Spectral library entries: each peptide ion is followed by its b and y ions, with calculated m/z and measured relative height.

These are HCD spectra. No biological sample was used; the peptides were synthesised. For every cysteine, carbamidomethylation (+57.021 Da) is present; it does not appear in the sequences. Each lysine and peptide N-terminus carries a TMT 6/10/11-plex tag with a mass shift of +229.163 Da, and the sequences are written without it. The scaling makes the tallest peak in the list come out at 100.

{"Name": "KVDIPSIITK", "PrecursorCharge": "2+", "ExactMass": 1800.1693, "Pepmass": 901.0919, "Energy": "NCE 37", "peaks": [[376.276, 33, "y1"], [477.323, 34, "y2"], [506.334, 3, "b5++"], [549.850, 11, "b6++"], [587.428, 34, "b1"], [590.407, 18, "y3"], [606.392, 8, "b7++"], [662.934, 3, "b8++"], [686.497, 10, "b2"], [703.492, 6, "y4"], [713.458, 1, "b9++"], [790.524, 3, "y5"], [801.523, 100, "b3"], [887.576, 46, "y6"], [914.608, 30, "b4"], [1000.660, 18, "y7"], [1011.660, 1, "b5"], [1098.692, 7, "b6"], [1115.687, 6, "y8"], [1211.776, 8, "b7"], [1214.756, 7, "y9"], [1324.860, 6, "b8"], [1425.908, 2, "b9"]]}

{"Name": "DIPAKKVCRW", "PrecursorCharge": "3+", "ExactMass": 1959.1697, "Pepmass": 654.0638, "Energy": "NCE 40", "peaks": [[205.097, 1, "y1"], [345.197, 100, "b1"], [361.198, 5, "y2"], [458.281, 26, "b2"], [492.318, 2, "b5++"], [521.229, 4, "y3"], [555.334, 2, "b3"], [620.297, 3, "y4"], [626.371, 2, "b4"], [667.910, 1, "y6++"], [670.947, 2, "b6++"], [720.481, 2, "b7++"], [751.955, 18, "y8++"], [800.497, 11, "b8++"], [808.497, 29, "y9++"], [977.555, 2, "y5"]]}

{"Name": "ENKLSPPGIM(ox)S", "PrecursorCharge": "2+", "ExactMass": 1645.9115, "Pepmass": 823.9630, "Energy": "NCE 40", "peaks": [[253.085, 13, "y2"], [359.213, 14, "b1"], [366.169, 1, "y3"], [473.256, 10, "b2"], [515.818, 100, "b5++"], [520.244, 10, "y5"], [564.345, 19, "b6++"], [612.871, 4, "b7++"], [617.296, 19, "y6"], [641.382, 61, "b8++"], [697.924, 10, "b9++"], [830.514, 33, "b3"], [943.598, 23, "b4"], [1030.630, 25, "b5"], [1281.757, 3, "b8"]]}

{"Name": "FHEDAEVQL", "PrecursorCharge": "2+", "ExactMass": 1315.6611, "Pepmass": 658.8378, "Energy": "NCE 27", "peaks": [[260.160, 22, "y2"], [359.229, 4, "y3"], [379.687, 4, "b4++"], [415.206, 10, "b5++"], [470.722, 2, "y8++"], [479.727, 100, "b6++"], [514.298, 2, "b2"], [529.261, 54, "b7++"], [593.291, 52, "b8++"], [643.340, 3, "b3"], [758.367, 6, "b4"], [829.404, 6, "b5"], [958.447, 27, "b6"], [1057.515, 37, "b7"]]}

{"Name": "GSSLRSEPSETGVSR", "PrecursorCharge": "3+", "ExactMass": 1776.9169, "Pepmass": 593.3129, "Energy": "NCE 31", "peaks": [[175.119, 26, "y1"], [262.151, 4, "y2"], [365.724, 25, "b5++"], [409.240, 6, "b6++"], [416.712, 24, "y8++"], [418.241, 6, "y4"], [461.256, 8, "b3"], [473.761, 100, "b7++"], [519.289, 21, "y5"], [522.288, 3, "b8++"], [565.804, 4, "b9++"], [574.340, 8, "b4"], [630.325, 28, "b10++"], [648.331, 5, "y6"], [659.341, 4, "y12++"], [680.849, 8, "b11++"], [709.360, 34, "b12++"], [735.363, 7, "y7"], [746.374, 3, "y14++"], [758.894, 34, "b13++"], [802.410, 39, "b14++"], [832.416, 91, "y8"], [961.458, 6, "y9"], [1048.491, 18, "y10"]]}

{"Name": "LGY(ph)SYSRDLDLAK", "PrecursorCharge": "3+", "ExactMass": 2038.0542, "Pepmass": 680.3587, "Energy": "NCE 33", "peaks": [[343.254, 22, "b1"], [376.276, 31, "y1"], [447.313, 28, "y2"], [530.322, 12, "y7++"], [560.397, 77, "y3"], [568.771, 19, "b7++"], [573.838, 15, "y8++"], [626.284, 39, "b8++"], [643.305, 4, "b3"], [682.826, 13, "b9++"], [730.337, 6, "b4"], [740.340, 100, "b10++"], [788.508, 17, "y5"], [796.882, 6, "b11++"], [832.400, 5, "b12++"], [848.911, 22, "y12++"], [893.401, 5, "b5"], [903.535, 11, "y6"]]}

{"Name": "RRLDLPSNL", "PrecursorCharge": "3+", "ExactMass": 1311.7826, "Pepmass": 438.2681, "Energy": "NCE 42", "peaks": [[132.102, 8, "y1"], [271.690, 6, "b2++"], [328.232, 6, "b3++"], [385.745, 100, "b4++"], [442.287, 7, "b5++"], [490.814, 3, "b6++"], [534.330, 4, "b7++"], [591.351, 2, "b8++"], [770.483, 1, "b4"]]}

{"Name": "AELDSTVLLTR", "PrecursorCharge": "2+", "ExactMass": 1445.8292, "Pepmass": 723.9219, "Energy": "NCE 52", "peaks": [[175.119, 100, "y1"], [276.167, 18, "y2"], [301.207, 61, "b1"], [389.251, 8, "y3"], [430.250, 83, "b2"], [502.335, 5, "y4"], [543.334, 25, "b3"], [601.403, 3, "y5"], [658.361, 72, "b4"], [745.393, 27, "b5"], [789.483, 5, "y7"], [846.441, 13, "b6"], [945.509, 1, "b7"]]}

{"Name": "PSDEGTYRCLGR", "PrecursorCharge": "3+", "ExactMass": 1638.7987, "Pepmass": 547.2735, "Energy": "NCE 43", "peaks": [[175.119, 52, "y1"], [232.140, 24, "y2"], [253.131, 1, "y4++"], [331.182, 3, "y5++"], [345.224, 17, "y3"], [412.713, 6, "y6++"], [414.255, 17, "b2"], [463.237, 1, "y7++"], [491.748, 42, "y8++"], [505.255, 46, "y4"], [529.282, 100, "b3"], [556.269, 66, "y9++"], [568.283, 10, "b8++"], [613.783, 4, "y10++"], [648.298, 6, "b9++"], [657.299, 8, "y11++"], [658.325, 21, "b4"], [704.840, 2, "b10++"], [715.346, 22, "b5"], [733.351, 19, "b11++"], [816.394, 9, "b6"], [824.420, 1, "y6"], [979.457, 2, "b7"], [982.489, 1, "y8"]]}

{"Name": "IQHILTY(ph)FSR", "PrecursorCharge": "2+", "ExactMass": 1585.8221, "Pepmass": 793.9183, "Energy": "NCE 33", "peaks": [[175.119, 46, "y1"], [262.151, 16, "y2"], [343.254, 100, "b1"], [409.219, 13, "y3"], [417.774, 8, "b5++"], [468.297, 8, "b6++"], [471.313, 78, "b2"], [558.766, 4, "y8++"], [589.812, 24, "b7++"], [608.372, 59, "b3"], [622.795, 4, "y9++"], [652.249, 12, "y4"], [663.346, 9, "b8++"], [706.862, 7, "b9++"], [721.456, 48, "b4"], [753.297, 23, "y5"], [834.540, 31, "b5"], [866.381, 61, "y6"], [935.588, 9, "b6"], [979.465, 25, "y7"], [1116.524, 41, "y8"], [1178.617, 5, "b7"], [1244.582, 9, "y9"], [1325.686, 4, "b8"], [1412.718, 9, "b9"]]}

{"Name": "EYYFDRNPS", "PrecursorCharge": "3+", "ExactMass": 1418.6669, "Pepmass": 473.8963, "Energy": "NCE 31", "peaks": [[203.103, 47, "y2"], [317.146, 3, "y3"], [359.213, 1, "b1"], [368.175, 5, "y6++"], [473.247, 48, "y4"], [522.276, 100, "b2"], [552.272, 16, "b6++"], [588.274, 97, "y5"], [609.293, 44, "b7++"], [685.339, 30, "b3"], [735.342, 98, "y6"], [898.405, 23, "y7"], [947.435, 3, "b5"]]}